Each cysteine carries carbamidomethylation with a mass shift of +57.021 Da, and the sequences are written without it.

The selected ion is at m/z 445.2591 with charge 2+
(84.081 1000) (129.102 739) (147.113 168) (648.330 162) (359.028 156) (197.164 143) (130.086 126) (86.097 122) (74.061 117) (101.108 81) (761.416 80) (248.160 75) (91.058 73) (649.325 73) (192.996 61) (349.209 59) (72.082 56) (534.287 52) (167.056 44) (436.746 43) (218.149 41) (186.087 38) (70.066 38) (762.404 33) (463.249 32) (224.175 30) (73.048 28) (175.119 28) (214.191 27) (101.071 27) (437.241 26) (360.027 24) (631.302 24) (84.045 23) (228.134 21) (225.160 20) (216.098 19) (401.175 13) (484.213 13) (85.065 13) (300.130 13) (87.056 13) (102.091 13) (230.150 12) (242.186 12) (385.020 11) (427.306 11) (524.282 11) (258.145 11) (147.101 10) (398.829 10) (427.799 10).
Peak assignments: 74.06 imm T, 84.08 imm K-NH3, 86.10 imm L/I, 87.06 imm N, 101.11 a(1), 129.10 y(1)-H2O, 130.09 y(1)-NH3, 147.11 y(1), 214.19 a(2), 224.18 b(2)-H2O, 225.16 b(2)-NH3, 230.15 y(2)-H2O, 242.19 b(2), 248.16 y(2), 300.13 int. NAN, 349.21 y(3), 401.18 int. NANT, 436.75 parent-NH3²⁺, 463.25 y(4), 524.28 b(5)-NH3, 534.29 y(5), 631.30 y(6)-NH3, 648.33 y(6), 761.42 y(7)
Possible identities: {"KINANTTK": 0.99}
Molecular formula: C37H68N12O13; Precursor mass error: +0.9 ppm

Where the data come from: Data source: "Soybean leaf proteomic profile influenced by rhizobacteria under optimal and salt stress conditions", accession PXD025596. Species sampled: Glycine max. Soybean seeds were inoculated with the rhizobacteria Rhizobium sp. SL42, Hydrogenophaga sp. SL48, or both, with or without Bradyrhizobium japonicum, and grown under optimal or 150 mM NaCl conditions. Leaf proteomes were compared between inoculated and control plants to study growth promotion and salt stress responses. Proteolysis: trypsin. The peptides were measured on Q Exactive HF.